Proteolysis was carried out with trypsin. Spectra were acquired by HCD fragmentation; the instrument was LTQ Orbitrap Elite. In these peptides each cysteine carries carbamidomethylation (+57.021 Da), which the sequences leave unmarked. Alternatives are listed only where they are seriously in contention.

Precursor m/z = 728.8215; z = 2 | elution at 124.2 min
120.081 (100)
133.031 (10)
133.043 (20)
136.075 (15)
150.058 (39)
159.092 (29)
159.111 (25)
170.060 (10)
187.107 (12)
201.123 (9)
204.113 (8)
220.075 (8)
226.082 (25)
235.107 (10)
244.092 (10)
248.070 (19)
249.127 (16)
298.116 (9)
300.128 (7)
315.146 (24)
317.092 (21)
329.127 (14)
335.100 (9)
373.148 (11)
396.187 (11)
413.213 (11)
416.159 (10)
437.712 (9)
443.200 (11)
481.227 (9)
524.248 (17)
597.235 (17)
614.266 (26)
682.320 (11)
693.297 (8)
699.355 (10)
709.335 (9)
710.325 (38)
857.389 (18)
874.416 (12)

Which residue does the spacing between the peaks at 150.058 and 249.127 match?
Taking the difference yields 99.069, in agreement with valine (V), residue mass 99.068.

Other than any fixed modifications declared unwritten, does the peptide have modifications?
No modifications to list.

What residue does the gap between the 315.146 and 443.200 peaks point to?
A difference of 128.054 is observed; it matches glutamine (Q), residue mass 128.059.

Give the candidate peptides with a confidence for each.
WQQGNIFSCSVM
ID confidence: 0.99

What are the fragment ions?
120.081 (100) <imm. F>
133.031 (10) <?>
133.043 (20) <imm. C(cam)>
136.075 (15) <?>
150.058 (39) <y1>
159.092 (29) <imm. W>
159.111 (25) <int SV-CO>
170.060 (10) <?>
187.107 (12) <int SV>
201.123 (9) <?>
204.113 (8) <?>
220.075 (8) <int SC-CO>
226.082 (25) <?>
235.107 (10) <int FS>
244.092 (10) <?>
248.070 (19) <int SC>
249.127 (16) <y2>
298.116 (9) <b2-NH3>
300.128 (7) <int QGN>
315.146 (24) <b2>
317.092 (21) <int SCS-H2O>
329.127 (14) <?>
335.100 (9) <int SCS>
373.148 (11) <?>
396.187 (11) <?>
413.213 (11) <int QGNI>
416.159 (10) <?>
437.712 (9) <?>
443.200 (11) <b3>
481.227 (9) <?>
524.248 (17) <?>
597.235 (17) <b5-NH3>
614.266 (26) <b5>
682.320 (11) <?>
693.297 (8) <?>
699.355 (10) <?>
709.335 (9) <b6-H2O>
710.325 (38) <b6-NH3>
857.389 (18) <b7-NH3>
874.416 (12) <b7>

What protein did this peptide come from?
Immunoglobulin heavy constant gamma 3 (IGHG3, P01860), residues 347 to 358.

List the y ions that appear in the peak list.
y1 and y2.

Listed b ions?
b2, b3, b5 and b7.